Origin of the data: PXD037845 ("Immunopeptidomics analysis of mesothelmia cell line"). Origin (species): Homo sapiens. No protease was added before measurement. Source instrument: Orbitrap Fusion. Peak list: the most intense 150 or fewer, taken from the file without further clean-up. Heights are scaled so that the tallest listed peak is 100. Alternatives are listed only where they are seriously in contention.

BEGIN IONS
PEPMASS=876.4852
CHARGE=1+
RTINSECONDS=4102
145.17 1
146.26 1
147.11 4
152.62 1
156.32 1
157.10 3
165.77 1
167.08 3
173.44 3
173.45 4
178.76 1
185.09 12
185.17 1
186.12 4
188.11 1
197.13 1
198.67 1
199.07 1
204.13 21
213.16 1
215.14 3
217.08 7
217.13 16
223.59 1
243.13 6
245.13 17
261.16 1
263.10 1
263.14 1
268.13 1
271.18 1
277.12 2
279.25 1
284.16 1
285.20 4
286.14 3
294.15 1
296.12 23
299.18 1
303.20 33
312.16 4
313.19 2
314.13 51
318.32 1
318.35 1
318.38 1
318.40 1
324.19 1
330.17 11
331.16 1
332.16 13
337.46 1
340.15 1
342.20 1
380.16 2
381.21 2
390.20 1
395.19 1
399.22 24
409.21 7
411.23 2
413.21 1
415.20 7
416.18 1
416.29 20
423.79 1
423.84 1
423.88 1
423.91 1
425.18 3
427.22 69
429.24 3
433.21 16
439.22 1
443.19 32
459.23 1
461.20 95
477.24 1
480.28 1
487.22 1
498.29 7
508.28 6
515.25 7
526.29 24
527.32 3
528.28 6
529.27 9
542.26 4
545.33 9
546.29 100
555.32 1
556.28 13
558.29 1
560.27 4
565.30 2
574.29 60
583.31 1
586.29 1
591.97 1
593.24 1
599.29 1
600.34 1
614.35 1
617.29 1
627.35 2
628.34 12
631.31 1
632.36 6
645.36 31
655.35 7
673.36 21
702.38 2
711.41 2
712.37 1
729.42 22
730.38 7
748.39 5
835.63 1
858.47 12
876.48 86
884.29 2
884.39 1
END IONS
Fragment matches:
y1	147.11
VG internal	157.10
PS-H2O internal	167.08
PS internal	185.09
IV-CO internal	185.17
y2-H2O	186.12
SE-H2O internal	199.07
y2	204.13
IV internal	213.16
EI-CO internal	215.14
SE internal	217.08
a2	217.13
EI internal	243.13
b2	245.13
PSE-H2O internal	296.12
y3	303.20
SEI-H2O internal	312.16
PSE internal	314.13
EIV-H2O internal	324.19
SEI internal	330.17
b3	332.16
EIV internal	342.20
EIVG internal	399.22
y4	416.29
PSEI internal	427.22
SEIV internal	429.24
a4	433.21
b4-H2O	443.19
b4	461.20
PSEIV internal	526.29
y5-H2O	527.32
y5	545.33
a5	546.29
b5-H2O	556.28
b5	574.29
y6-H2O	614.35
y6	632.36
a6	645.36
b6-H2O	655.35
b6	673.36
a7	702.38
y7-H2O	711.41
b7-H2O	712.37
y7	729.42
b7	730.38
parent-H2O	858.47
parent	876.48
Suggested sequence: FPSEIVGK
Assignment confidence: 0.99
Mods: none
Molecular formula: C41H65N9O12
Error: +3.0 ppm
Intensity explained: 86%
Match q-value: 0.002
Taxon: Homo sapiens
Neutral mass: 875.478 Da
Stretches of unproven order: none